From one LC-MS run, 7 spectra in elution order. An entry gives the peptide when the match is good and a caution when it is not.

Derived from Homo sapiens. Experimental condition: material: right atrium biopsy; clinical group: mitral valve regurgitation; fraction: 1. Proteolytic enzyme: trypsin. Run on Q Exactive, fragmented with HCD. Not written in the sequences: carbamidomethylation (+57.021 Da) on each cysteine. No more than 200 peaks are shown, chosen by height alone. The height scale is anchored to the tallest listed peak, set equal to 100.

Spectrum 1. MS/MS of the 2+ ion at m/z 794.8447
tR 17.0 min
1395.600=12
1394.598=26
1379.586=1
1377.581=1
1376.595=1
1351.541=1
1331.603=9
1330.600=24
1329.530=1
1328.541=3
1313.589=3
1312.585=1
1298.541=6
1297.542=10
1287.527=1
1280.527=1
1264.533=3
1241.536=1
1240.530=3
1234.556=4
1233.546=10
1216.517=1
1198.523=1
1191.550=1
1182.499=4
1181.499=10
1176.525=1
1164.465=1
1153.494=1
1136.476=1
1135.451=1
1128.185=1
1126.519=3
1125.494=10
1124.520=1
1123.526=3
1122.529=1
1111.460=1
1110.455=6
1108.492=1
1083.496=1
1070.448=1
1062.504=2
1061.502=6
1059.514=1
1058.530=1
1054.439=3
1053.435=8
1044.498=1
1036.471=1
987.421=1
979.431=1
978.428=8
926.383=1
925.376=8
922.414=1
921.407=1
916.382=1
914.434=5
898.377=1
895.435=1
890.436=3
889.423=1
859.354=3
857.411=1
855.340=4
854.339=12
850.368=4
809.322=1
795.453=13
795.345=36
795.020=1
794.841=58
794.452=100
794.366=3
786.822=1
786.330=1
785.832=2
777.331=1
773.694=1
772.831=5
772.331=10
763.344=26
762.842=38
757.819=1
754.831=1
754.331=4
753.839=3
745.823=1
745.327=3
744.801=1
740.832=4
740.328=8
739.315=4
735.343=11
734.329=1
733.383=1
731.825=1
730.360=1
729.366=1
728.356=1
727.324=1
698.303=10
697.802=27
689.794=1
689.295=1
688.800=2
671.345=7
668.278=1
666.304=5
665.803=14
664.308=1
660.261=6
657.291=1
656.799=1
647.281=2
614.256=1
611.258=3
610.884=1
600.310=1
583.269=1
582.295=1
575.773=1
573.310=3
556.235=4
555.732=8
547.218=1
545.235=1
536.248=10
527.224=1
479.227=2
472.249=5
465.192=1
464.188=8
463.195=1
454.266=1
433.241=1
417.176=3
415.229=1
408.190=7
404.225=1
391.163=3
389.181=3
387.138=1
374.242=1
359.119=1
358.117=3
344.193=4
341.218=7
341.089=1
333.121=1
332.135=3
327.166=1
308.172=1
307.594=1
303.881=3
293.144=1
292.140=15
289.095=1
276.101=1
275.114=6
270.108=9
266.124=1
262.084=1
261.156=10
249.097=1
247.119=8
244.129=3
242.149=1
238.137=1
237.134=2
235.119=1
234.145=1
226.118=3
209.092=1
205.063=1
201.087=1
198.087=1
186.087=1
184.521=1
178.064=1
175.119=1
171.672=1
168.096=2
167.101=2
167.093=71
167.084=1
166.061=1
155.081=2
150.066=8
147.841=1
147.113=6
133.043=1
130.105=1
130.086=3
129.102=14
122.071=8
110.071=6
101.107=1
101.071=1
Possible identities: no confident match

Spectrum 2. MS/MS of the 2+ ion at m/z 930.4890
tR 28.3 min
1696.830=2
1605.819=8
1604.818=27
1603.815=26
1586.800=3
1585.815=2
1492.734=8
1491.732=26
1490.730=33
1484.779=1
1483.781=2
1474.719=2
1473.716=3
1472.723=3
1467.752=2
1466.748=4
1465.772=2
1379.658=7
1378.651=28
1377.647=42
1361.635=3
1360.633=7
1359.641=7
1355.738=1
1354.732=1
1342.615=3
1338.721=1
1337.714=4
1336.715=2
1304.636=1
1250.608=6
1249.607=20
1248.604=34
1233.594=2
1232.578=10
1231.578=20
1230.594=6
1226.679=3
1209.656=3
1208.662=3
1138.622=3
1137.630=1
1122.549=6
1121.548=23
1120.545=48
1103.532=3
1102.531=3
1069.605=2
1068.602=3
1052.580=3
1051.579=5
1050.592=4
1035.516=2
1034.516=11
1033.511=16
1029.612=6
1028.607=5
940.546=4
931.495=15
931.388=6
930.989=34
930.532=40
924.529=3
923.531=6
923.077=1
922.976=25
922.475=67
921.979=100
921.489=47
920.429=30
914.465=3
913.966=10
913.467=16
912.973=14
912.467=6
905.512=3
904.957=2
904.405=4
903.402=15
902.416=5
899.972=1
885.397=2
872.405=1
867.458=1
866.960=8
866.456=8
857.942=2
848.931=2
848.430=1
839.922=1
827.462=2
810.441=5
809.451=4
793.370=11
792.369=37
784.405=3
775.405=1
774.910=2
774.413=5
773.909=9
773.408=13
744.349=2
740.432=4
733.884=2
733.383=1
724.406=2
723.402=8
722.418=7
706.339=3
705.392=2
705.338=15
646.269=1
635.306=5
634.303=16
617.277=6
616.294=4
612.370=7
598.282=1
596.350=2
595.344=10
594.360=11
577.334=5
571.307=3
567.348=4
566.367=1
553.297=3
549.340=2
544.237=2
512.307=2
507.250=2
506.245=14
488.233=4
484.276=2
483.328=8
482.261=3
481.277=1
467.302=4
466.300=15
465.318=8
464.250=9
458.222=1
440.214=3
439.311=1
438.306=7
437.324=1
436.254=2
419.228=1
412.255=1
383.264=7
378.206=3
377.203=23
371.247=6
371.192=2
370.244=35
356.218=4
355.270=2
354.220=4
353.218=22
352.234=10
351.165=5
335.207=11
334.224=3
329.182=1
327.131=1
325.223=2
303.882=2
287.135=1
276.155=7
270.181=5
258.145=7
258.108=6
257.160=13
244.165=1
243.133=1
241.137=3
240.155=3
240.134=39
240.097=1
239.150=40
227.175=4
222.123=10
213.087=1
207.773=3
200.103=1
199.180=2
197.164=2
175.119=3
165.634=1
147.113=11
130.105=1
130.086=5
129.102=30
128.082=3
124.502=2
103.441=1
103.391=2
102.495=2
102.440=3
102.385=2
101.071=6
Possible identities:
1. QKLLEQSIQSAQETEK	99%
Matched intensity: 79%
Cleavages seen: 15 of 15
From protein: Dystrophin (DMD, P11532)
Position in protein: 1362-1377
Assignments: a1 at 101.071, y1-H2O at 129.102, y1-NH3 at 130.086, y1-H2O M+1 at 130.105, y1 at 147.113, internal LL-CO at 199.180, internal AQ at 200.103, internal LL at 227.175, b2-H2O at 239.150, internal EQ-H2O at 240.097, b2-NH3 at 240.134, b2-H2O M+1 at 240.155, b2-NH3 M+1 at 241.137, internal LE at 243.133, b2 at 257.160, internal EQ at 258.108, y2-H2O at 258.145, y2 at 276.155, internal QSA at 287.135, internal QSI at 329.182, b3-H2O at 352.234, b3-NH3 at 353.218, b3-NH3 M+1 at 354.220, internal KLL at 355.270, internal LLE at 356.218, b3 at 370.244, internal LEQ at 371.192, b3 M+1 at 371.247, y3 at 377.203, y3 M+1 at 378.206, internal LEQS at 458.222, b4-H2O at 465.318, b4-NH3 at 466.300, b4-NH3 M+1 at 467.302, b4 at 483.328, internal LLEQ at 484.276, y4-H2O at 488.233, y4 at 506.245, y4 M+1 at 507.250, b5-H2O at 594.360, b5-NH3 at 595.344, b5-NH3 M+1 at 596.350, b5 at 612.370, y5-H2O at 616.294, y5-NH3 at 617.277, y5 at 634.303, y5 M+1 at 635.306, y6 at 705.338, y6 M+1 at 706.339, b6-H2O at 722.418, b6-NH3 at 723.402, b6-NH3 M+1 at 724.406, b13-H2O++ at 733.383, b6 at 740.432, b14-NH3++ at 784.405, y7 at 792.369, y7 M+1 at 793.370, b7-H2O at 809.451, b7-NH3 at 810.441, b7 at 827.462, b15-H2O++ at 848.430, b15-H2O++ M+1 at 848.931, y15-NH3++ at 857.942, y15++ at 866.456, y15++ M+1 at 866.960, y15++ M+2 at 867.458, y8-H2O at 902.416, y8-NH3 at 903.402, y8-NH3 M+1 at 904.405, y8 at 920.429, precursor-H2O++ at 921.489, precursor-NH3++ at 921.979, precursor-NH3++ M+1 at 922.475, precursor-NH3++ M+2 at 922.976, b8 at 940.546, y9 at 1033.511, y9 M+1 at 1034.516, y9 M+2 at 1035.516, b9-H2O at 1050.592, b9-NH3 at 1051.579, b9-NH3 M+1 at 1052.580, b9 at 1068.602, b9 M+1 at 1069.605, y10-H2O at 1102.531, y10-H2O M+1 at 1103.532, y10 at 1120.545, y10 M+1 at 1121.548, y10 M+2 at 1122.549, b10-H2O at 1137.630, b11-H2O at 1208.662, b11-H2O M+1 at 1209.656, b11 at 1226.679, y11-H2O at 1230.594, y11-NH3 at 1231.578, y11-NH3 M+1 at 1232.578, y11 at 1248.604, y11 M+1 at 1249.607, y11 M+2 at 1250.608, b12-H2O at 1336.715, b12-NH3 at 1337.714, b12-NH3 M+1 at 1338.721, b12 at 1354.732, b12 M+1 at 1355.738, y12-H2O at 1359.641, y12-H2O M+1 at 1360.633, y12-H2O M+2 at 1361.635, y12 at 1377.647, y12 M+1 at 1378.651, y12 M+2 at 1379.658, b13-H2O at 1465.772, b13-NH3 at 1466.748, b13-NH3 M+1 at 1467.752, y13-H2O at 1472.723, y13-H2O M+1 at 1473.716, y13-H2O M+2 at 1474.719, b13 at 1483.781, b13 M+1 at 1484.779, y13 at 1490.730, y13 M+1 at 1491.732, y13 M+2 at 1492.734, y14-H2O at 1585.815, y14-NH3 at 1586.800, y14 at 1603.815, y14 M+1 at 1604.818, y14 M+2 at 1605.819, b15-NH3 at 1696.830

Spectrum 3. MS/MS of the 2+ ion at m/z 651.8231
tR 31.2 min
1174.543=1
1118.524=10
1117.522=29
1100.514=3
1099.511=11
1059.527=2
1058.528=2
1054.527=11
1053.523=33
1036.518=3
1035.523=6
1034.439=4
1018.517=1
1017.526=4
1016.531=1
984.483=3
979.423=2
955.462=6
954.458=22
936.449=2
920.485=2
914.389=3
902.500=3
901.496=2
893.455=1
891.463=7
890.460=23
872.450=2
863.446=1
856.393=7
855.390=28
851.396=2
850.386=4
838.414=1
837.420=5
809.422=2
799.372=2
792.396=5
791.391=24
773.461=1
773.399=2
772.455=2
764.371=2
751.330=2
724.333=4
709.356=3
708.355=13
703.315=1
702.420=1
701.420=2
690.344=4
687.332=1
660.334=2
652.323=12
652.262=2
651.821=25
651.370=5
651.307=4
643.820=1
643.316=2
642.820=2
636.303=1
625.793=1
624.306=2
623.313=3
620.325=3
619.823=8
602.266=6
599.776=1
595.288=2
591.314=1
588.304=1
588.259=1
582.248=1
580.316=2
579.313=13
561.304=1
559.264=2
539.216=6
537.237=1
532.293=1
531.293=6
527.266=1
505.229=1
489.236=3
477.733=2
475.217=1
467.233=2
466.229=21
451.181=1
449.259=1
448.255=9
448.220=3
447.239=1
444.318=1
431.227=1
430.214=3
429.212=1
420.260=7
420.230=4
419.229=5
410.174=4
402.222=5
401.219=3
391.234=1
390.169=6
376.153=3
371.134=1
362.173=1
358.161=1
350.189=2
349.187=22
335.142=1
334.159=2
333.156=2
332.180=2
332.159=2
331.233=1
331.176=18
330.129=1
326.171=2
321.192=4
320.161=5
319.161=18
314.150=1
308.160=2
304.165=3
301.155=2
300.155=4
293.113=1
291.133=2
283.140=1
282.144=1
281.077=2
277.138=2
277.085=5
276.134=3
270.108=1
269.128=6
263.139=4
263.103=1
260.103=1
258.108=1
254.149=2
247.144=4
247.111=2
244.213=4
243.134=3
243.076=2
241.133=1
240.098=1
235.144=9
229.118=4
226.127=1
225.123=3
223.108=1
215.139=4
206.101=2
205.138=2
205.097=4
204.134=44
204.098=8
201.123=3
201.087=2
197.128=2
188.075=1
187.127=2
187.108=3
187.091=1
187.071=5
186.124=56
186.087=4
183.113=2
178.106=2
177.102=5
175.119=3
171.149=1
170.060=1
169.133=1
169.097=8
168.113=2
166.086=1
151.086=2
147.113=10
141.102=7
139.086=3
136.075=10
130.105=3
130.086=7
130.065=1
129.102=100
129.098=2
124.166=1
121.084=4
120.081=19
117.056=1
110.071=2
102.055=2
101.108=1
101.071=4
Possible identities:
1. GKYVM[Oxidation]ELFDGK	99%
Matched intensity: 76%
Cleavages seen: 10 of 10
From protein: Myomesin-1 (MYOM1, P52179)
Position in protein: 1527-1537
Assignments: immonium K at 101.108, immonium E at 102.055, immonium F at 120.081, immonium F M+1 at 121.084, y1-H2O at 129.102, y1-NH3 at 130.086, y1-H2O M+1 at 130.105, immonium Y at 136.075, y1 at 147.113, b2-H2O at 168.113, b2-NH3 at 169.097, b2 at 186.124, y2-NH3 at 187.108, y2 at 204.134, y2 M+1 at 205.138, internal EL-CO at 215.139, internal EL-H2O at 225.123, internal EL-H2O M+1 at 226.127, internal YV-CO at 235.144, internal EL at 243.134, internal VM[Oxidation] at 247.111, internal FD at 263.103, internal YV at 263.139, internal M[Oxidation]E at 277.085, y3 at 319.161, y3 M+1 at 320.161, a3 at 321.192, b3-H2O at 331.176, b3-NH3 at 332.159, b3-H2O M+1 at 332.180, b3 at 349.187, b3 M+1 at 350.189, internal VM[Oxidation]E at 376.153, internal M[Oxidation]EL at 390.169, internal KYV at 391.234, internal YVM[Oxidation] at 410.174, a4 at 420.260, b4-NH3 at 431.227, y4-H2O at 448.220, b4 at 448.255, b4 M+1 at 449.259, y4 at 466.229, y4 M+1 at 467.233, y8++ at 477.733, internal VM[Oxidation]EL at 489.236, internal ELFD at 505.229, y9-CH4SO++ at 527.266, b5-CH4SO at 531.293, b5-CH4SO M+1 at 532.293, internal M[Oxidation]ELF at 537.237, internal YVM[Oxidation]E at 539.216, y9++ at 559.264, y5-H2O at 561.304, y5 at 579.313, y5 M+1 at 580.316, y10-CH4SO++ at 591.314, b5 at 595.288, precursor-CH4SO++ at 619.823, precursor-CH4SO++ M+1 at 620.325, y10++ at 623.313, precursor-H2O++ at 642.820, precursor-H2O++ M+1 at 643.316, precursor-H2O++ M+2 at 643.820, precursor++ at 651.821, precursor++ M+1 at 652.323, b6-CH4SO at 660.334, y6-H2O at 690.344, y6 at 708.355, y6 M+1 at 709.356, b6 at 724.333, y7-CH4SO at 791.391, y7-CH4SO M+1 at 792.396, a7 at 809.422, b7 at 837.420, y7 at 855.390, y7 M+1 at 856.393, y8-CH4SO at 890.460, y8-CH4SO M+1 at 891.463, b8-CH4SO at 920.485, y8-H2O at 936.449, y8 at 954.458, y8 M+1 at 955.462, b8 at 984.483, y9-CH4SO at 1053.523, y9-CH4SO M+1 at 1054.527, b9 at 1099.511, b9 M+1 at 1100.514, y9 at 1117.522, y9 M+1 at 1118.524

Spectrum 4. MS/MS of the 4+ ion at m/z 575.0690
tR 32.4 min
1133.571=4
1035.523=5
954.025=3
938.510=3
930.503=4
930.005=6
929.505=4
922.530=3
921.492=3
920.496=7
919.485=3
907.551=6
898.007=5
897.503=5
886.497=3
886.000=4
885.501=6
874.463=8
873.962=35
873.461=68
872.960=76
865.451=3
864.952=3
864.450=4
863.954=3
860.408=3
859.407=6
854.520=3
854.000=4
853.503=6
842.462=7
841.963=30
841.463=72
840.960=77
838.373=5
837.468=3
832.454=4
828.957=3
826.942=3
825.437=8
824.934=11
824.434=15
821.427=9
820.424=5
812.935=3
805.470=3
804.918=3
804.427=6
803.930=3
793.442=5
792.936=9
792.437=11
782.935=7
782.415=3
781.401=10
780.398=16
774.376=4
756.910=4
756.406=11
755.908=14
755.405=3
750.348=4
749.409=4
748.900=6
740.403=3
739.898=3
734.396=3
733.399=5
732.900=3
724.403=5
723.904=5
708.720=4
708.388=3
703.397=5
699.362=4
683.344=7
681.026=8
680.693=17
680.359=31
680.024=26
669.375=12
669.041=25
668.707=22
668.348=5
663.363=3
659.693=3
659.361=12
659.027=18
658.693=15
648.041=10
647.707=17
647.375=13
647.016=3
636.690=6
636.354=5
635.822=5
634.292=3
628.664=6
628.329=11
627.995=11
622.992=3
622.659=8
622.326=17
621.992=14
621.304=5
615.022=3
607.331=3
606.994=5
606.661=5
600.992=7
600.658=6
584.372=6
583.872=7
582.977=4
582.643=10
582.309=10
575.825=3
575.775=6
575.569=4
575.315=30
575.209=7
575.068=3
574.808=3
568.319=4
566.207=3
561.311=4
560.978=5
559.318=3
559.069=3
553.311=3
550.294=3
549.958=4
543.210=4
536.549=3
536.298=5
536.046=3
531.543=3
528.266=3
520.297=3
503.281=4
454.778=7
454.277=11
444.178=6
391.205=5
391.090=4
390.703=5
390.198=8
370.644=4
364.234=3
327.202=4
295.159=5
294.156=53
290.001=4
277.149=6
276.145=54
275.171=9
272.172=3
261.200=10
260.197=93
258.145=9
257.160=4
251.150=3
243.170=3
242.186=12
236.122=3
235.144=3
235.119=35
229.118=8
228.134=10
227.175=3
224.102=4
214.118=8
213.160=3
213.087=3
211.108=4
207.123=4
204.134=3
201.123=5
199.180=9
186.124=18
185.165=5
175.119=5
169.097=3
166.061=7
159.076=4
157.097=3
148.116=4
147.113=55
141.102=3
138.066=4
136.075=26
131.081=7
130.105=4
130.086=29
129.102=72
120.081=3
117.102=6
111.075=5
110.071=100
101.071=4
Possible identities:
1. GVHPHIVEM[Oxidation]DRRPGIIVDLK	90%
Matched intensity: 40%
Cleavages seen: 8 of 19
From protein: Nebulette (NEBL, O76041)
Position in protein: 823-842
Assignments: immonium H at 110.071, immonium H M+1 at 111.075, a2 at 129.102, y1-NH3 at 130.086, a2 M+1 at 130.105, y1 at 147.113, y1 M+1 at 148.116, b2 at 157.097, internal IV-CO at 185.165, internal II-CO at 199.180, internal VE-CO at 201.123, internal HP-CO at 207.123, internal VE-H2O at 211.108, internal IV at 213.160, internal II at 227.175, internal VE at 229.118, internal HP at 235.119, internal HP M+1 at 236.122, y2-H2O at 242.186, y2-NH3 at 243.170, internal HI at 251.150, y2 at 260.197, y2 M+1 at 261.200, b3-H2O at 276.145, b3-H2O M+1 at 277.149, b3 at 294.156, b3 M+1 at 295.159, b5 at 528.266, y18++++ at 536.046, y18++++ M+1 at 536.298, y18++++ M+2 at 536.549, precursor-CH4SO++++ at 559.069, precursor-CH4SO++++ M+1 at 559.318, precursor++++ at 575.068, y10++ at 583.872, y10++ M+1 at 584.372, y16+++ at 636.354, y16+++ M+1 at 636.690, y17+++ at 668.707, y17+++ M+1 at 669.041, y17+++ M+2 at 669.375, b18+++ at 680.024, b18+++ M+1 at 680.359, b18+++ M+2 at 680.693, b18+++ M+3 at 681.026, y14++ at 828.957, y15-CH4SO++ at 853.503, y15-CH4SO++ M+1 at 854.000, y15++ at 885.501, y15++ M+1 at 886.000, y15++ M+2 at 886.497, y16++ at 954.025

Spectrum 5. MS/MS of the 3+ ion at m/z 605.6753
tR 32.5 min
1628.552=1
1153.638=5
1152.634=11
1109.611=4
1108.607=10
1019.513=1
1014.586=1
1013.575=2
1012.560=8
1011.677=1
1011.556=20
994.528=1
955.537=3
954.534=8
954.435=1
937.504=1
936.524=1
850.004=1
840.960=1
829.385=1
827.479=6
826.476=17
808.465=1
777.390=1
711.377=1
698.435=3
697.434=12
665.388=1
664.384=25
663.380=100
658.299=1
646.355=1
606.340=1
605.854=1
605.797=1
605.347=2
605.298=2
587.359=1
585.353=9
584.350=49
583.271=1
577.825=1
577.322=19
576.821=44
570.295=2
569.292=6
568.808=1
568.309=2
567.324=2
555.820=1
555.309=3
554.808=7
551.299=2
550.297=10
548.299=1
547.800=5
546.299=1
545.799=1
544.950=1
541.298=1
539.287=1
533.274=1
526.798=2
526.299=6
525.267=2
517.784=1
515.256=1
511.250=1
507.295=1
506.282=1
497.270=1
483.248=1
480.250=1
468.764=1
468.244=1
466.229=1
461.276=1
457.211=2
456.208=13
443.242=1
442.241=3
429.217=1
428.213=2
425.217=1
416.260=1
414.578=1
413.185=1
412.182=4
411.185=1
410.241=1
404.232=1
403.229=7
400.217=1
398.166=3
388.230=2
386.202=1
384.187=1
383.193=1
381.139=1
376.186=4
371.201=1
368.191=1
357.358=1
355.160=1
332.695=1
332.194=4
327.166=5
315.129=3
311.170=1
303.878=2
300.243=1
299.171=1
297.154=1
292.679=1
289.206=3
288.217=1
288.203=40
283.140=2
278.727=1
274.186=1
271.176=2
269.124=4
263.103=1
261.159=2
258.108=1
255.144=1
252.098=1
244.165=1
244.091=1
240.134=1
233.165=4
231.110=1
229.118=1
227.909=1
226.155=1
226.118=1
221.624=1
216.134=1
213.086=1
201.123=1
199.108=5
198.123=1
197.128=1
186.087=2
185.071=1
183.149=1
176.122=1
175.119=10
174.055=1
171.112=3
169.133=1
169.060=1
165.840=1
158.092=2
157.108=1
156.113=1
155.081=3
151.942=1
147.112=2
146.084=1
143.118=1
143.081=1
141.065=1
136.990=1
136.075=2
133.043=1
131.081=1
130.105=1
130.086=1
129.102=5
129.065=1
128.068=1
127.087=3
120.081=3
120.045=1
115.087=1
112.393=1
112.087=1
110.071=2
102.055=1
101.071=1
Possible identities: no reliable match

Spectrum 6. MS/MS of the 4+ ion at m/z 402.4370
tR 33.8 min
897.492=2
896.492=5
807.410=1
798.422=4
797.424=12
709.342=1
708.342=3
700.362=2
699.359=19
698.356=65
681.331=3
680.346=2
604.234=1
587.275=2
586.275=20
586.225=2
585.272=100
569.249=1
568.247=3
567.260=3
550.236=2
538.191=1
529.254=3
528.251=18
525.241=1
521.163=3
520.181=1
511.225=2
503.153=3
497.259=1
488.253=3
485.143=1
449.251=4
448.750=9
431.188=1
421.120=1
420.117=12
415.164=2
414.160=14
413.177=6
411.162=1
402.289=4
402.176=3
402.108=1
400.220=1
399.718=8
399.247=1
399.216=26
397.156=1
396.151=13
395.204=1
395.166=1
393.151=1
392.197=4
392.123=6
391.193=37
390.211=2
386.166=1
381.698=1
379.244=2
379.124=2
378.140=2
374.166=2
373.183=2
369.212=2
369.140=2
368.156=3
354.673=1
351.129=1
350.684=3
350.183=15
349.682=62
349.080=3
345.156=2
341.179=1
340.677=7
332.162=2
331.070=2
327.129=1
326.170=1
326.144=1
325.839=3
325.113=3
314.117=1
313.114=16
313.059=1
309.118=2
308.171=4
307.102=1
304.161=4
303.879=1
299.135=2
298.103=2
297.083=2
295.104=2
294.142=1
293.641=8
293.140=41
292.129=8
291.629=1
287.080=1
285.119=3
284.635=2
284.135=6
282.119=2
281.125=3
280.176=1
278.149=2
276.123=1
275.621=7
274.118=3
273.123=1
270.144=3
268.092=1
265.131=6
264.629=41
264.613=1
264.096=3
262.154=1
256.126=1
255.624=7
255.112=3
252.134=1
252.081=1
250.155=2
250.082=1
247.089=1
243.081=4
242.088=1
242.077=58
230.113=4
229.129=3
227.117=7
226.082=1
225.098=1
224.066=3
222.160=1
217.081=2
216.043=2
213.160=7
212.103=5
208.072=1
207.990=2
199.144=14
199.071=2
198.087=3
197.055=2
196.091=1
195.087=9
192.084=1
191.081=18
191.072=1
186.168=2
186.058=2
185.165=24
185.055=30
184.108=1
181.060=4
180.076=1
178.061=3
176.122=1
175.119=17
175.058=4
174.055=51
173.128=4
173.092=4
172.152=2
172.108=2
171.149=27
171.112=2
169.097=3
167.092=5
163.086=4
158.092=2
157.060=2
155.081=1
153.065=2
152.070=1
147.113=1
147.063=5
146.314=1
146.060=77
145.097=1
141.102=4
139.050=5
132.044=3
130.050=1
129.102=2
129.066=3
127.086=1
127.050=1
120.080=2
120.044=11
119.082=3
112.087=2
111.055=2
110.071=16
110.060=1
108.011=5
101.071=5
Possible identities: no peptide assigned

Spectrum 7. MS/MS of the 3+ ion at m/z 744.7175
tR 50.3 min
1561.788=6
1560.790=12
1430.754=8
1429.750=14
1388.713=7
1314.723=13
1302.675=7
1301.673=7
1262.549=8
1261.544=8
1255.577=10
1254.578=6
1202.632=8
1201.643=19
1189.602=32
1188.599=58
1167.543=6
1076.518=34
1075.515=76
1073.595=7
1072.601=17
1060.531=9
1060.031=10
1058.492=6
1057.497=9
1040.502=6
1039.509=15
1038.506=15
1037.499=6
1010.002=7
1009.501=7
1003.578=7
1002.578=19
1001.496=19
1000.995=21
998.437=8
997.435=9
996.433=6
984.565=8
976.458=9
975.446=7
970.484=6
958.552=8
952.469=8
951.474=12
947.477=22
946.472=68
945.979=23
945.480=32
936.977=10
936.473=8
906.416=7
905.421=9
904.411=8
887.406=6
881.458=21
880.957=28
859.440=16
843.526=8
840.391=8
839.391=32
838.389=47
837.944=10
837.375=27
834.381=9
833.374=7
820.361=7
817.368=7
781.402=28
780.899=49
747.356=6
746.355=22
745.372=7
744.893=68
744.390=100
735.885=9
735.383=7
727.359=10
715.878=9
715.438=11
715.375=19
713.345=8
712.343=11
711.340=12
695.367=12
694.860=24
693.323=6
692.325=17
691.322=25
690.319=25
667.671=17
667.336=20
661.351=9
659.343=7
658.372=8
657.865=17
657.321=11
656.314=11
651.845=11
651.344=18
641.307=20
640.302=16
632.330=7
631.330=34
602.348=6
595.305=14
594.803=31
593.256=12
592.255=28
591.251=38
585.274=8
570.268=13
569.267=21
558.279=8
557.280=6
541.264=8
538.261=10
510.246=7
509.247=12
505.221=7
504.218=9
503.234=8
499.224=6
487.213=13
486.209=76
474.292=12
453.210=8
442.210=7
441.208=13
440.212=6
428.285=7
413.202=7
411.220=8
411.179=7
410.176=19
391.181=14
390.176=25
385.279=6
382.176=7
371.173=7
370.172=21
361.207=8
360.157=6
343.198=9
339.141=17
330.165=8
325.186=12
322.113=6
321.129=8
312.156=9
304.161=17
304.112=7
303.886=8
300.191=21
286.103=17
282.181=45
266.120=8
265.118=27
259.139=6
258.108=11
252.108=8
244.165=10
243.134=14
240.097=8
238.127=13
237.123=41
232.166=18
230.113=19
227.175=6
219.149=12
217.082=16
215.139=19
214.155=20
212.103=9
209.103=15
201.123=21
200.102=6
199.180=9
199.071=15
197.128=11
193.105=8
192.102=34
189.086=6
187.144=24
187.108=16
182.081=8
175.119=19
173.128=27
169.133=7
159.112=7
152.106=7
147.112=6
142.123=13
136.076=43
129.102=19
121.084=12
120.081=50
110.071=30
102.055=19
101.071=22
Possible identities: no peptide assigned
Part of the spectrum fits: YTPSGQAGAAASESLFVSNHAY, 3+, precursor 743.35. Ions: y1 at 182.081, b2 at 265.118, y3 at 390.176, y4 at 504.218, y5 at 591.251, y6 at 690.319, b9 at 833.374, b10 at 904.411, y9 at 1037.499